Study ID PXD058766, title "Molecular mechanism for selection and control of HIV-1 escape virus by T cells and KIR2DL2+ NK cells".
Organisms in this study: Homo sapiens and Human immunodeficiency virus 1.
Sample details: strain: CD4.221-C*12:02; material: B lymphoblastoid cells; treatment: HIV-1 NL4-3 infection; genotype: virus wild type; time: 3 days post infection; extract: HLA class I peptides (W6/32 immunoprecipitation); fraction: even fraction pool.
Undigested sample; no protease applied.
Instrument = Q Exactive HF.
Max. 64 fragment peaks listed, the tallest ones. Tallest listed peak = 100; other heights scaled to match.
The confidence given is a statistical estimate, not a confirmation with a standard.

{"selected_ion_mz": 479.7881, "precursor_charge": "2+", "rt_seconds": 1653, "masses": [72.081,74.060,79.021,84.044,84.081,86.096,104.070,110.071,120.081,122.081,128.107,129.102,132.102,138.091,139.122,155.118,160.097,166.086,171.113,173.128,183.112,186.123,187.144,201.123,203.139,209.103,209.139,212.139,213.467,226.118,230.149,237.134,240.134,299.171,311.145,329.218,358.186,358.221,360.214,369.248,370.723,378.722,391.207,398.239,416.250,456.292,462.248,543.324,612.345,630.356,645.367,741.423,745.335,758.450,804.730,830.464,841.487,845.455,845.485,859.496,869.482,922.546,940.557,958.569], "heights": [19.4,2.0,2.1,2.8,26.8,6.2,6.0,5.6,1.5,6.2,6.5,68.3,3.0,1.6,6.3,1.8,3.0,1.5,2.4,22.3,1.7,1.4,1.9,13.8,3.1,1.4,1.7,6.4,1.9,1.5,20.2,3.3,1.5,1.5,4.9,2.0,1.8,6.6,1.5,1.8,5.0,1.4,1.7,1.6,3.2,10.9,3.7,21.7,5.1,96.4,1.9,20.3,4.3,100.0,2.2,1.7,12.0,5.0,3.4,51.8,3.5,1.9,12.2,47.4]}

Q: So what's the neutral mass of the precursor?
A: Take the m/z, subtract 1.00728, multiply what remains by 2, and you get 957.562 Da.

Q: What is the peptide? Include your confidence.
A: VTKSSPRAL (0.99)

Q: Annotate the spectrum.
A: 132.102: y1 | 203.139: y2 | 456.292: y4 | 543.324: y5 | 630.356: y6 | 758.450: y7 | 859.496: y8 | 201.123: b2 | 329.218: b3 | 416.250: b4 | 378.722: b7²⁺ | 612.345: y6-H2O | 741.423: y7-NH3 | 370.723: y7-H2O²⁺ | 841.487: y8-H2O | 183.112: b2-H2O | 398.239: b4-H2O | 173.128: a2 | 958.569: precursor | 212.139: internal TK-H2O | 230.149: internal TK | 72.081: immonium V | 74.060: immonium T | 84.081: immonium K-NH3 | 86.096: immonium L/I

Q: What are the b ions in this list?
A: b2, b3, b4 and b7.